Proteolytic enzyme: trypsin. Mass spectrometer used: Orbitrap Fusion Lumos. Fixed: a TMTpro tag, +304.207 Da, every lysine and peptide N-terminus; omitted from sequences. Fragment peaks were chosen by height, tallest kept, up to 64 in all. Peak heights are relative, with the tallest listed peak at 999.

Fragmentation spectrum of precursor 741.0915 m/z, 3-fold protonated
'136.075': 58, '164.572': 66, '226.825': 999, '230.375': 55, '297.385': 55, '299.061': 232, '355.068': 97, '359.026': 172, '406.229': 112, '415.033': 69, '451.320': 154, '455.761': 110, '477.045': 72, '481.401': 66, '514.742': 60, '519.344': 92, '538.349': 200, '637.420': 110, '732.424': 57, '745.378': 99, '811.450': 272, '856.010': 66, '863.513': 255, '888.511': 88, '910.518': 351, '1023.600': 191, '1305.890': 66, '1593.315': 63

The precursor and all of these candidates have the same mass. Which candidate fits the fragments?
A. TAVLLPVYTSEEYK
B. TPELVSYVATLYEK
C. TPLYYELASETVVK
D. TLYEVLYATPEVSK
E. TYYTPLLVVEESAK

Option D. Looking at matched b and y ions, we get 1 for A, 1 for B, 1 for C, 8 for D and 1 for E.

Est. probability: 99%
What each peak is:
451.320  y1
538.349  y2
637.420  y3
863.513  y5
519.344  b2
811.450  b4
910.518  b5
1023.600  b6
136.075  Y immonium